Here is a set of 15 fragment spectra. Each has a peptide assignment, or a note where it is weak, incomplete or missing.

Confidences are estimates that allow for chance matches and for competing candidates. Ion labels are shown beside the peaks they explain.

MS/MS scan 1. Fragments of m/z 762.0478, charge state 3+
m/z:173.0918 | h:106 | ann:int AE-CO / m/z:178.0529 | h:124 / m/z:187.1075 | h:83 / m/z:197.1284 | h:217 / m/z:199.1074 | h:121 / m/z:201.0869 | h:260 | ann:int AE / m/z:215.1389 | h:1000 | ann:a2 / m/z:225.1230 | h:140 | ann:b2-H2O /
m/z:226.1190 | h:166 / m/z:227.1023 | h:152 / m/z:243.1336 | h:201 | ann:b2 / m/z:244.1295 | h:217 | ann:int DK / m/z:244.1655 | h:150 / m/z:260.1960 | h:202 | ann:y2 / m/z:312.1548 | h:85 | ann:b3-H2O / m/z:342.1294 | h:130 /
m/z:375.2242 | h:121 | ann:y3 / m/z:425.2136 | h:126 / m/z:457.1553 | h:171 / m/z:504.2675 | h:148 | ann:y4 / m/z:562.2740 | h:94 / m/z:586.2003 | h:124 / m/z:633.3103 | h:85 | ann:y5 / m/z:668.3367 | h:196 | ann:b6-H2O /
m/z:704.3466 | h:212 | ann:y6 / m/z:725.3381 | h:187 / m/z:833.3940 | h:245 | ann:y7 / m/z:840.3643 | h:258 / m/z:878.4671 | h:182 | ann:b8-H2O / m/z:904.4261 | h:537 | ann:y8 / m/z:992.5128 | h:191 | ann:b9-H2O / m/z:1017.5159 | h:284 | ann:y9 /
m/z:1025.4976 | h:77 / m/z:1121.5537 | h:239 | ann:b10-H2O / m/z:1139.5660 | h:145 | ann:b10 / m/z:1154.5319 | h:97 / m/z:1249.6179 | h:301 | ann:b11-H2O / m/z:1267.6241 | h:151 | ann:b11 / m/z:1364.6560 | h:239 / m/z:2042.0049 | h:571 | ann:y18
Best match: ELSAERPLNEQIAEAEEDKI (confidence 0.99)
Modified residues: none
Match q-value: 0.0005
Neutral mass: 2283.122 Da
Specificity: one end was not made by the enzyme
Order not shown by the fragments: E1-L2, S3-E10, K19-I20

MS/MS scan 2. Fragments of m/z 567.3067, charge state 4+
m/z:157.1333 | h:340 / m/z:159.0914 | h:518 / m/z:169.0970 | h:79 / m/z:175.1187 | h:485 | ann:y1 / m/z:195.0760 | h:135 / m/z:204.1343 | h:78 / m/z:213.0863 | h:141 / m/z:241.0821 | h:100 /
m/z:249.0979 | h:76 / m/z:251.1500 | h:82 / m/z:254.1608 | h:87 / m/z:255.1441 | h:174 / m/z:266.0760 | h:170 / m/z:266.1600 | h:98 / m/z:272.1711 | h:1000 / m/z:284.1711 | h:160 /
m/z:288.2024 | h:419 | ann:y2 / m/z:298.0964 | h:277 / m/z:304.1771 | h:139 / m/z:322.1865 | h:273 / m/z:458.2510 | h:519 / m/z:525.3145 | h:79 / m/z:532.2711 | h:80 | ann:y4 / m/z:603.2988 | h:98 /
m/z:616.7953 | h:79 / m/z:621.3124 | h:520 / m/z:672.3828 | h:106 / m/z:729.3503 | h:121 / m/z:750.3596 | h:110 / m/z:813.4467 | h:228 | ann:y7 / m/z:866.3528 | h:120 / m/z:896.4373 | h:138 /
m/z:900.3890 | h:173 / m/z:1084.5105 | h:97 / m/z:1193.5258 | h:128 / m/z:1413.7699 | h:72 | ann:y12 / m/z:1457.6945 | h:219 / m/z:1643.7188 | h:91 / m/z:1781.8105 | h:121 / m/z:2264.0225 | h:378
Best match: ATEHLSTLSEKAK[Carbamidomethyl]PALEDLR (confidence 0.10) or ATEHLSTLSEK[Carbamidomethyl]AKPALEDLR (confidence 0.10) or ATEHLSTLSE[Carbamidomethyl]KAKPALEDLR (confidence 0.05)
Localization is not certain.
Neutral mass: 2265.198 Da

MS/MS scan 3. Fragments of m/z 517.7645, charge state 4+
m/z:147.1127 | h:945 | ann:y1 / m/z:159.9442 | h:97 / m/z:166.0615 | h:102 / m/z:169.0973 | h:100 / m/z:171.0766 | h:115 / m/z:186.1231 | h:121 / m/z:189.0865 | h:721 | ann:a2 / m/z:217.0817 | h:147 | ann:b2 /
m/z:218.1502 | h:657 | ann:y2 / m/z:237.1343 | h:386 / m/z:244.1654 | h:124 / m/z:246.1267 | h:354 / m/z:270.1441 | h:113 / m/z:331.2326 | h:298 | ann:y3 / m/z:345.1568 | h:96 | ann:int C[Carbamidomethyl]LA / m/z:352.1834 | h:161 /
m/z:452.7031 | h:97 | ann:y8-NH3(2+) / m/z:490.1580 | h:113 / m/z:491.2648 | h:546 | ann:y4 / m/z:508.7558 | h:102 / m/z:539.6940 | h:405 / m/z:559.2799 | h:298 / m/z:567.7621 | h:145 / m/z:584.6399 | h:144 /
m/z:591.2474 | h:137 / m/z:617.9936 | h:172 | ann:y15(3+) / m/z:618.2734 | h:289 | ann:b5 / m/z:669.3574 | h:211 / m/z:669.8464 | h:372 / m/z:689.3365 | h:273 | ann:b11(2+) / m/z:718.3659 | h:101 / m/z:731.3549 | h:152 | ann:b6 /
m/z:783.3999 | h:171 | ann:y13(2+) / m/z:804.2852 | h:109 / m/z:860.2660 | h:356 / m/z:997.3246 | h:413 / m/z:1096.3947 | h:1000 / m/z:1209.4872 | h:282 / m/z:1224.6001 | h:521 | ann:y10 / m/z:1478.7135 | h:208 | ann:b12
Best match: SETK[Carbamidomethyl]DLLFRDDTVC[Carbamidomethyl]LAK (confidence 0.50) or [Carbamidomethyl]-SETKDLLFRDDTVC[Carbamidomethyl]LAK (confidence 0.20)
Localization is not certain.
Neutral mass: 2067.029 Da

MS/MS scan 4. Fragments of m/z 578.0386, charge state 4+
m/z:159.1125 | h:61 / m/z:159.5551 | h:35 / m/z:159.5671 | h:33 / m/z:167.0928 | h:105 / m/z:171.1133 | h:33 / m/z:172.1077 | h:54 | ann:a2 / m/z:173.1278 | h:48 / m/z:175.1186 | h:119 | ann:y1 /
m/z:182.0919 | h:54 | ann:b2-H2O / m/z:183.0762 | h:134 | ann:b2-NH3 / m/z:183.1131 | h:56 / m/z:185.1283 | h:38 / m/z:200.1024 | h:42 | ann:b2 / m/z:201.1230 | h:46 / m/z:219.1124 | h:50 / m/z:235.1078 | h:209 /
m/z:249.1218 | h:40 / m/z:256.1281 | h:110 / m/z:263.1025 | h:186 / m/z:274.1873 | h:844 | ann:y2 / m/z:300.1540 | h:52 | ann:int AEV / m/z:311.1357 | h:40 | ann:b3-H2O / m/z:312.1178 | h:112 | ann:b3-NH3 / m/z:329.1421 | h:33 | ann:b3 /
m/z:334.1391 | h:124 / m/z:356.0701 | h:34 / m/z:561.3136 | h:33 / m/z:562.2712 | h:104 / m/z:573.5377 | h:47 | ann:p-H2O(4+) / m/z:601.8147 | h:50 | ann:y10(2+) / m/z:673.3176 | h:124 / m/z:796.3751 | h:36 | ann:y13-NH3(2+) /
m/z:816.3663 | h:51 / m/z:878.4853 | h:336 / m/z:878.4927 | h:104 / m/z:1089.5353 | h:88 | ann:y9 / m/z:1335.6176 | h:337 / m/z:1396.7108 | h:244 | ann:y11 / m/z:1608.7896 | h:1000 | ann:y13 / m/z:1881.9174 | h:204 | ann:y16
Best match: QAEVSSVPDH[Carbamidomethyl]LTSC[Carbamidomethyl]VRPDVR (confidence 0.40)
Neutral mass: 2308.125 Da

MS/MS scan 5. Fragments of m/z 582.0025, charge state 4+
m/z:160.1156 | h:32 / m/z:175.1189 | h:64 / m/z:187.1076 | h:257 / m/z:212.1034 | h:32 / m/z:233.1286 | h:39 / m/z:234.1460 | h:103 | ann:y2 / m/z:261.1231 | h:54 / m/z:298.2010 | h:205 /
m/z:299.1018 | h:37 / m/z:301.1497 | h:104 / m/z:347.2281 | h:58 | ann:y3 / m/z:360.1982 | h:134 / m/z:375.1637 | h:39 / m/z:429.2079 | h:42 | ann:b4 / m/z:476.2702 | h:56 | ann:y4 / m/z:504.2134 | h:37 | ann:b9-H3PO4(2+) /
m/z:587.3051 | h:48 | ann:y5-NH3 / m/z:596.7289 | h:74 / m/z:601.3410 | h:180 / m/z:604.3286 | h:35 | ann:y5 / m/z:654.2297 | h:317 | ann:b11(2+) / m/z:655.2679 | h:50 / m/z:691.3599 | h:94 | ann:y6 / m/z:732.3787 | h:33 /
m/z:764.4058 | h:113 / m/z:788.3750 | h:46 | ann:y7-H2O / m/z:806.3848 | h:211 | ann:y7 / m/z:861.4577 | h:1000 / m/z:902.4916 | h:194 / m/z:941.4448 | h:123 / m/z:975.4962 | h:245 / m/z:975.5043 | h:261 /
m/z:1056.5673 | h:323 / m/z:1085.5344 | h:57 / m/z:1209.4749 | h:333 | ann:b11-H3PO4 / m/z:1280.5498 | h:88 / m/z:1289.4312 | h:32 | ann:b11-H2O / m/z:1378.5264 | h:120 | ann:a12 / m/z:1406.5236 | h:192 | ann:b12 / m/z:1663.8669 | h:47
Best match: KANDES[Phospho]NEHSDVIDSQELSK (confidence 0.80) or KANDESNEHS[Phospho]DVIDSQELSK (confidence 0.10)
Localization is not certain.
Neutral mass: 2323.981 Da

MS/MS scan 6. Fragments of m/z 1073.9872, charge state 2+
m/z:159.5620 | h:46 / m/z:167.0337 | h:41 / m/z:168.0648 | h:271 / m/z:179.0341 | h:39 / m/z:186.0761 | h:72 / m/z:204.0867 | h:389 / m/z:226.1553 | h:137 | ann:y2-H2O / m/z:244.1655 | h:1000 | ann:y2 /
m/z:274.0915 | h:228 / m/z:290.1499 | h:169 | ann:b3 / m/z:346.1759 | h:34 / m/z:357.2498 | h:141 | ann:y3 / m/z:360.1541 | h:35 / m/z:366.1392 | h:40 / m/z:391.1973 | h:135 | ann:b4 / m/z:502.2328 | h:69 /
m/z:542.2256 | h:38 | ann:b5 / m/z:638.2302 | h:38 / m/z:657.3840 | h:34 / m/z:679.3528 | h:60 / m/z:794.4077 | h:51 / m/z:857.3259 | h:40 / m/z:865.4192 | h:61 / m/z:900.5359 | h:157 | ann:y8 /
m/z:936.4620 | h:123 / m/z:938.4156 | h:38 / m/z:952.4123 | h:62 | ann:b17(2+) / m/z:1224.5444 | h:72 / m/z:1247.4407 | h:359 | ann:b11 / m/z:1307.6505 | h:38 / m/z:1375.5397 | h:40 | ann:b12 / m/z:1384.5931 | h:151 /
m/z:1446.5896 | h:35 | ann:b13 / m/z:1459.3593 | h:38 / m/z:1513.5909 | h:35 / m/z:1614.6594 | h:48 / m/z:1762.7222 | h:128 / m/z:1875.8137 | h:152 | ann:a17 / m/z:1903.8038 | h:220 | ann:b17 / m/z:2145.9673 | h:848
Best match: AAFTEC[Carbamidomethyl]C[Carbamidomethyl]QAADKAAC[Carbamidomethyl]LLPK plus a sodium ion in place of a proton (+21.982 Da), site not determined (confidence 0.40)
Neutral mass: 2145.960 Da

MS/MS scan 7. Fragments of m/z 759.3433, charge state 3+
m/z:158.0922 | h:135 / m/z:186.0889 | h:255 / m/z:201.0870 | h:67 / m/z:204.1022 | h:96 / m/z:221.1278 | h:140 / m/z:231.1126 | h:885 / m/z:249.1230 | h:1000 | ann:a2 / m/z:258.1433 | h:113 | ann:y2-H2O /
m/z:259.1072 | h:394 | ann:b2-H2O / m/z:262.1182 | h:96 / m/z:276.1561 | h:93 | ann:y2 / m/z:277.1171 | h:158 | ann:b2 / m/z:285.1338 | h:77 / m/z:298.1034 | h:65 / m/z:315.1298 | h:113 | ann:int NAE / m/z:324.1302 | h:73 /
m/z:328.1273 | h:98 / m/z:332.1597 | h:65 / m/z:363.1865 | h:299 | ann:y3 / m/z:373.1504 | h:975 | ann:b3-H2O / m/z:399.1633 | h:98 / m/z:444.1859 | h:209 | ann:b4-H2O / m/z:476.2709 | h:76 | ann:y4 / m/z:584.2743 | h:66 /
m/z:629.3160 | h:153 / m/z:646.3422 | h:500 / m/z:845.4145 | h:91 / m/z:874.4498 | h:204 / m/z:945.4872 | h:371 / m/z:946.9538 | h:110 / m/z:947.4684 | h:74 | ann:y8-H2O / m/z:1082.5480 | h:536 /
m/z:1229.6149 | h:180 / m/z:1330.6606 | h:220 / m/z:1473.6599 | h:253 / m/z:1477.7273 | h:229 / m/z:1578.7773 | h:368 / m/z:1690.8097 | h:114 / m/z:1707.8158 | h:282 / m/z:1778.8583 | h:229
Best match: EFNAETFTFH[Oxidation]ADIC[Carbamidomethyl]TLSEK (confidence 0.35)
Neutral mass: 2275.008 Da

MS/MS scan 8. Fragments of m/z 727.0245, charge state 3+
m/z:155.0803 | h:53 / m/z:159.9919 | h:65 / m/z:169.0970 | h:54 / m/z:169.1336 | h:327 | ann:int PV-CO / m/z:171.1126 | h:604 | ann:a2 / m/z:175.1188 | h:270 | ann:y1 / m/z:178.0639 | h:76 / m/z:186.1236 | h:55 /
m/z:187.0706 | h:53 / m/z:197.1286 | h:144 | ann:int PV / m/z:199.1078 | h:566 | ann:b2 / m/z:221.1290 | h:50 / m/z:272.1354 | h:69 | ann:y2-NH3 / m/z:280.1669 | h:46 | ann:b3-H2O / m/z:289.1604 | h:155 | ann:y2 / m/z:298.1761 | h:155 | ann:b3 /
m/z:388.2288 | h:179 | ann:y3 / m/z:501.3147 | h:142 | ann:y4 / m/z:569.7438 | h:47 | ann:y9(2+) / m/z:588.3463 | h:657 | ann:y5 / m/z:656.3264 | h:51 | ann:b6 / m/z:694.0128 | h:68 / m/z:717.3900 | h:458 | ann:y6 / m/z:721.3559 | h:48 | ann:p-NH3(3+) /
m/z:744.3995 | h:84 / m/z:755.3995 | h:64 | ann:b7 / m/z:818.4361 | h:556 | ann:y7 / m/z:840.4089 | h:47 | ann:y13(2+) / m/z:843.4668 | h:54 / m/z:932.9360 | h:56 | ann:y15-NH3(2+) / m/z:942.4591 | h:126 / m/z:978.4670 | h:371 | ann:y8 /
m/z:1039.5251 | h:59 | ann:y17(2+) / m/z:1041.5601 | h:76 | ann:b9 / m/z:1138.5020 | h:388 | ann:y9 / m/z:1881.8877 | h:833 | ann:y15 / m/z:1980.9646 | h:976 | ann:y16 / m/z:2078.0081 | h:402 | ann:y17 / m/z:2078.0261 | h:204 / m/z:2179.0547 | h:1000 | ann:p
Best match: TPVSDRVTK[Carbamidomethyl]C[Carbamidomethyl]C[Carbamidomethyl]TESLVNR (confidence 0.70)
Neutral mass: 2178.052 Da

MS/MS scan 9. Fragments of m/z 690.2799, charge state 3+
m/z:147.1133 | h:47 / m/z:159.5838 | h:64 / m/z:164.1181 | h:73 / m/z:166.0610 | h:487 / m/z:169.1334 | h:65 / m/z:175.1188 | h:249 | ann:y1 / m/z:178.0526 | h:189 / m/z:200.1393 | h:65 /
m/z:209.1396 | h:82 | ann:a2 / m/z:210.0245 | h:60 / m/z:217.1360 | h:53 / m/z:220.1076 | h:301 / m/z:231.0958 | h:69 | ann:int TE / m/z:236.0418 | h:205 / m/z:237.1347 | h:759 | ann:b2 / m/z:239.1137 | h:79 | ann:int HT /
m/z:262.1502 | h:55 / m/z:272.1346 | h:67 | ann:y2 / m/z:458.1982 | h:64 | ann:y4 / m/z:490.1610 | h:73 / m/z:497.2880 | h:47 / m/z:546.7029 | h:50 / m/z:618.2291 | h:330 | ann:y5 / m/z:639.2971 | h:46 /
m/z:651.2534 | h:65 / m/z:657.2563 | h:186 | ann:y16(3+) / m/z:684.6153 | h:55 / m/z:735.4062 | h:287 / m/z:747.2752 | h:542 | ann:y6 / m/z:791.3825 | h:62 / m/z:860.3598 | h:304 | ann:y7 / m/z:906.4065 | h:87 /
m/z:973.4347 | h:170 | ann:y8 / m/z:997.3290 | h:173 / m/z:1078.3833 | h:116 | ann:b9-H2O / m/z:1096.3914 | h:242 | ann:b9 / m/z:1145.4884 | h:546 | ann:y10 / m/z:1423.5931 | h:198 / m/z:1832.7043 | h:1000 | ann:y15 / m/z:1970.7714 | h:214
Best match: VHTEC[Carbamidomethyl]C[Carbamidomethyl]HGDLLEC[Carbamidomethyl]ADD[Dehydrated]R (confidence 0.80) or VHTEC[Carbamidomethyl]C[Carbamidomethyl]HGDLLEC[Carbamidomethyl]AD[Dehydrated]DR (confidence 0.10)
Localization is not certain.
Neutral mass: 2067.818 Da

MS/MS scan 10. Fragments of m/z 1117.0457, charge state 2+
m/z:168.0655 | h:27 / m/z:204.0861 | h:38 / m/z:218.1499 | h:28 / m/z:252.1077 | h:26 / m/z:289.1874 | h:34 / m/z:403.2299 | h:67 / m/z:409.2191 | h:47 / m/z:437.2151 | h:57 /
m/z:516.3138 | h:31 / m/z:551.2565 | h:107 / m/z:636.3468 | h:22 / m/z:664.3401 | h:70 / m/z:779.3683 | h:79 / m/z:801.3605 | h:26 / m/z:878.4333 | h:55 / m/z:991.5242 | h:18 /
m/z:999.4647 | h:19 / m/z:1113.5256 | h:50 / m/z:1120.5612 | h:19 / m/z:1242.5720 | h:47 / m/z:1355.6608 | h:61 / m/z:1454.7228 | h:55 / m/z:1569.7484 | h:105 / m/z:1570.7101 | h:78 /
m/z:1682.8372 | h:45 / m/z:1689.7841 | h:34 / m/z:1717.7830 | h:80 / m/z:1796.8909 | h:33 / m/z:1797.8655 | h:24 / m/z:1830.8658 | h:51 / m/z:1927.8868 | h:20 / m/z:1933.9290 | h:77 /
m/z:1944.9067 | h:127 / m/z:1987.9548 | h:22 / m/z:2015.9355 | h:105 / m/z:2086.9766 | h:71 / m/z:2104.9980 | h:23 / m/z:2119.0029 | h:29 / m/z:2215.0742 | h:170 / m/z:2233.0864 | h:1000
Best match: not identified
Neutral mass: 2232.077 Da

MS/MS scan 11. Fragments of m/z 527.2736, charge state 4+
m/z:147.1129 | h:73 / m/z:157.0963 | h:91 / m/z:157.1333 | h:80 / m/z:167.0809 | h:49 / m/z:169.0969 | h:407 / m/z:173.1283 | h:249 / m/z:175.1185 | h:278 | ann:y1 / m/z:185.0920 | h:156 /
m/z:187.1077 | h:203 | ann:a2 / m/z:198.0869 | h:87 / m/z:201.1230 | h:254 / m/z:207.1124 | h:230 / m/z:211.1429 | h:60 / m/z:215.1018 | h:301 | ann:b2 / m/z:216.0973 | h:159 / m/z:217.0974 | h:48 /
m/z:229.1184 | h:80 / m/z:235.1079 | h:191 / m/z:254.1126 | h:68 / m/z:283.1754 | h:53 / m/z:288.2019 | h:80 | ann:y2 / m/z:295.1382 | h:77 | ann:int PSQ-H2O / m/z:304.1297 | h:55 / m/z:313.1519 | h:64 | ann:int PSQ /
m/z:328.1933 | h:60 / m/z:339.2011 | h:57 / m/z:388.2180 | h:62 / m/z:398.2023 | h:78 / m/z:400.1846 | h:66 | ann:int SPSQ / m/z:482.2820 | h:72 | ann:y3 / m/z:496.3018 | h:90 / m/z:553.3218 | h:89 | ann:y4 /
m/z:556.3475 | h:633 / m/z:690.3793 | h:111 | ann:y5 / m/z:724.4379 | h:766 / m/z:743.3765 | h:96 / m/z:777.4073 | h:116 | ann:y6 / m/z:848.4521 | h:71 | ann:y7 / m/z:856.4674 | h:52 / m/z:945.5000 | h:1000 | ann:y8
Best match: VDLSFSPSQSLPASHAH[Carbamidomethyl]LR (confidence 0.70)
Neutral mass: 2105.065 Da

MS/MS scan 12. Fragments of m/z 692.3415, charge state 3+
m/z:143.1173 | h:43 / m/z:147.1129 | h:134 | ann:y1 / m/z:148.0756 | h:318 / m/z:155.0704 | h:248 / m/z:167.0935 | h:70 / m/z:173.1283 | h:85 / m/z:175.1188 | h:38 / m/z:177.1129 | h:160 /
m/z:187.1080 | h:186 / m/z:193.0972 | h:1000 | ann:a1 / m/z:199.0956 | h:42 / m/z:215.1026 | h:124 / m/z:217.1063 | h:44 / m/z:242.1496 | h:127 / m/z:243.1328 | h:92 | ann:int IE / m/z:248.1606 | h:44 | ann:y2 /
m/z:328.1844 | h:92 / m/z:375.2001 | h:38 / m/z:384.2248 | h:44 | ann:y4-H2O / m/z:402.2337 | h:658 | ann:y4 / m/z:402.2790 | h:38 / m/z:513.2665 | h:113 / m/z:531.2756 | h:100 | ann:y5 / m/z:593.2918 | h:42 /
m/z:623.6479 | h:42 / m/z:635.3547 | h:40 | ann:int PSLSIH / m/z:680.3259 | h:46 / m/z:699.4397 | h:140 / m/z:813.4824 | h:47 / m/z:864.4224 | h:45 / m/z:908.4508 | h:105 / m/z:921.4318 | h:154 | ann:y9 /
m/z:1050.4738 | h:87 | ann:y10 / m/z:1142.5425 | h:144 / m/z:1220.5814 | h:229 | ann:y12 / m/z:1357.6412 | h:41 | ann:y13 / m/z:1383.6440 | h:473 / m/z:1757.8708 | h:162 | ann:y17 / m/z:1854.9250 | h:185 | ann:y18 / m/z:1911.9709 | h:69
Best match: [Carbamidomethyl]-YPSLSIHGIEGAFDEPGTK (confidence 0.70)
Neutral mass: 2074.003 Da

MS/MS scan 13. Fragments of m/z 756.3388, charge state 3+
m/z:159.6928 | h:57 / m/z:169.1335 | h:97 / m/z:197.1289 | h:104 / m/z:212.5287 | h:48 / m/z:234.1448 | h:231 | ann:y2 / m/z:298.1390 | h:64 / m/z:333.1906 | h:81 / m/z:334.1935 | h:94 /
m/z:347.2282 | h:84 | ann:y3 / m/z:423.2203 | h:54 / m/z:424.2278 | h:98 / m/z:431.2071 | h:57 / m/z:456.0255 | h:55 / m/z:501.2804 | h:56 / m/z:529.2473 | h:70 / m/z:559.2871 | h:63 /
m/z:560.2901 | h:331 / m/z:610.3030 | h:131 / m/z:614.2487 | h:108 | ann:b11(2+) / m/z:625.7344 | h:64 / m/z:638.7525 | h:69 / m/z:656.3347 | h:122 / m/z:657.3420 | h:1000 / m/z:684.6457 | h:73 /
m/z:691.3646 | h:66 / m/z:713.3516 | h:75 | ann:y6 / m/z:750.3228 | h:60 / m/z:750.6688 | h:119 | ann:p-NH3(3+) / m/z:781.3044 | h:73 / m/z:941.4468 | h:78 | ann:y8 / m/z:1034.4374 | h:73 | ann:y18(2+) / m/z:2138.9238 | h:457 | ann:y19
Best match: KANDESNEHSDVIDSQELSK + a sodium ion in place of a proton (+21.982 Da) (site open) (confidence 0.40)
Neutral mass: 2265.995 Da

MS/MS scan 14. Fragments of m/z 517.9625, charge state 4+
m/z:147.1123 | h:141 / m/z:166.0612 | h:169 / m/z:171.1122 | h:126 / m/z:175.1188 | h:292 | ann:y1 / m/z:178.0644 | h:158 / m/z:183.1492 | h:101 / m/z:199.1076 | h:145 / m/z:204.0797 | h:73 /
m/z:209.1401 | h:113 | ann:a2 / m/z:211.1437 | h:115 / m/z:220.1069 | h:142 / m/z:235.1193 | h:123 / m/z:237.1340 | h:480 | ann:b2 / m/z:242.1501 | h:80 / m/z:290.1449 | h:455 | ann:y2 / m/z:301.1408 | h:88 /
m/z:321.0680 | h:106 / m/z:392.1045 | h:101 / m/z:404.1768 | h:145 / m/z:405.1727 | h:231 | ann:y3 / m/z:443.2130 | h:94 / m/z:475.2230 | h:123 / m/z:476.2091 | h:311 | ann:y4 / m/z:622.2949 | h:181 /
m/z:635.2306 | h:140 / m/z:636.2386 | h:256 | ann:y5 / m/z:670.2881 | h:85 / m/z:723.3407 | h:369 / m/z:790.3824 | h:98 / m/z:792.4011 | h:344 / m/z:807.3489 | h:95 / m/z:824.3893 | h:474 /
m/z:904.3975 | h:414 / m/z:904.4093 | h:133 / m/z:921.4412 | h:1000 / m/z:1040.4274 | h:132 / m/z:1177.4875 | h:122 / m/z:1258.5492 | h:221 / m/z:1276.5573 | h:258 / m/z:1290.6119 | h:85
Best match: VHTEC[Carbamidomethyl]C[Carbamidomethyl]HGD[Dehydrated]LLEC[Carbamidomethyl]ADDR (confidence 0.15) or VHTE[Dehydrated]C[Carbamidomethyl]C[Carbamidomethyl]HGDLLEC[Carbamidomethyl]ADDR (confidence 0.10) or VHTEC[Carbamidomethyl]C[Carbamidomethyl]HGDLLE[Dehydrated]C[Carbamidomethyl]ADDR (confidence 0.10) or VHT[Dehydrated]EC[Carbamidomethyl]C[Carbamidomethyl]HGDLLEC[Carbamidomethyl]ADDR (confidence 0.05)
Localization is not certain.
Neutral mass: 2067.821 Da

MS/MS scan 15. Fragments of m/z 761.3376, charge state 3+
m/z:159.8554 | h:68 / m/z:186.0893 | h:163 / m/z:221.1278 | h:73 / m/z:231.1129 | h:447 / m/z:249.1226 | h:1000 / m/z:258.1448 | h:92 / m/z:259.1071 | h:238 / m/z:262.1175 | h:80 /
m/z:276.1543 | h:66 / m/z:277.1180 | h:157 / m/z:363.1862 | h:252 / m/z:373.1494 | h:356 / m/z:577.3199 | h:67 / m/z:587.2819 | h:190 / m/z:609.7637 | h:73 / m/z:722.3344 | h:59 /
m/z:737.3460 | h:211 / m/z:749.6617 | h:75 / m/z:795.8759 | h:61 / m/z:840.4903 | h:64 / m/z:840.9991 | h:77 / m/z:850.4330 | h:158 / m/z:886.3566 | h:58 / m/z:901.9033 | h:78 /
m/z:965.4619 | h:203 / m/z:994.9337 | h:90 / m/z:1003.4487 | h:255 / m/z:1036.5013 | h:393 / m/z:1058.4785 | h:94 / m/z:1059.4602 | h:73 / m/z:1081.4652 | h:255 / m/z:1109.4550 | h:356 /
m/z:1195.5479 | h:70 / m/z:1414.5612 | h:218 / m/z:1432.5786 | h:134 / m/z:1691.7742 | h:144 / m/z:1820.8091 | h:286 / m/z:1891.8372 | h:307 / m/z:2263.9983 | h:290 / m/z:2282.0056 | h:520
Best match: none found
Neutral mass: 2280.991 Da

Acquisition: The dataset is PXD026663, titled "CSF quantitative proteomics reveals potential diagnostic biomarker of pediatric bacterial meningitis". The biological material was derived from Homo sapiens. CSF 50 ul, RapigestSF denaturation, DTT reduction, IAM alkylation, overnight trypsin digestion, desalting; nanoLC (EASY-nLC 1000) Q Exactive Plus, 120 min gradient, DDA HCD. Digestion protease: trypsin. Note that fragments of known charge are reported as if singly charged.